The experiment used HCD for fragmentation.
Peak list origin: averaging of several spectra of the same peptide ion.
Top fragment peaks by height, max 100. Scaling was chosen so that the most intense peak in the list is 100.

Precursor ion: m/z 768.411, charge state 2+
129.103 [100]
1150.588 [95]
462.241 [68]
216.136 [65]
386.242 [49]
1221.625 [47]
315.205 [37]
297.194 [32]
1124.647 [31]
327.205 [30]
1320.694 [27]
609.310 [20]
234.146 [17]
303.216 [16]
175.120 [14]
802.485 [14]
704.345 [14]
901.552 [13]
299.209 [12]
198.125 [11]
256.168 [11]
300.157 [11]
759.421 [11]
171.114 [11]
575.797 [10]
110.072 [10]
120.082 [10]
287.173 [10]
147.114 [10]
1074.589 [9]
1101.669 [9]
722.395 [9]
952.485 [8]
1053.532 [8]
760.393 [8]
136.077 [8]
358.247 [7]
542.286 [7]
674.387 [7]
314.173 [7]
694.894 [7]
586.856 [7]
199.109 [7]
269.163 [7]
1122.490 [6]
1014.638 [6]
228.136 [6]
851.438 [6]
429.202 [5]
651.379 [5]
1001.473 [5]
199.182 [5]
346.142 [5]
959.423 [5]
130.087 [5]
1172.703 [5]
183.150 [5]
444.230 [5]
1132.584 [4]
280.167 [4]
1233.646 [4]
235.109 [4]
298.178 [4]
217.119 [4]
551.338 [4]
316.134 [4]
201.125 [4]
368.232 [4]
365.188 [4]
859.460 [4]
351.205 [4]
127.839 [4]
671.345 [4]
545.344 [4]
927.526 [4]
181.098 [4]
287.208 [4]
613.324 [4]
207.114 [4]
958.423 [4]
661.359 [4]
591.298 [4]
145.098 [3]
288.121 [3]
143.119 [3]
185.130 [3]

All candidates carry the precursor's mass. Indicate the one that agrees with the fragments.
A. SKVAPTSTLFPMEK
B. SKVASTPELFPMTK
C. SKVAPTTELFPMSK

Choice C (SKVAPTTELFPMSK). b and y ions matched to peaks: 10 for A, 8 for B and 18 for C.

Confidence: near certain
Ions assigned: immonium F (120.082); y1-18 (129.103); y1-17 (130.087); internal VA-28 (143.119); y1 (147.114); internal VA (171.114); b2-18 (198.125); b2-17 (199.109); b2 (216.136); y2-17 (217.119); y2 (234.146); a3 (287.208); b3-18 (297.194); b3-17 (298.178); internal KVA (299.209); internal PTT (300.157); b3 (315.205); internal PMS (316.134); a4 (358.247); y3 (365.188); b4-18 (368.232); b4 (386.242); internal PTTE (429.202); y4-18 (444.230); y4 (462.241); internal PTTEL (542.286); y10^2 (575.797); y5-18 (591.298); y5 (609.310); y6 (722.395); y7 (851.438); b9 (927.526); y8 (952.485); y9 (1053.532); b10 (1074.589); y10-18 (1132.584); y10 (1150.588); y11 (1221.625); y12 (1320.694)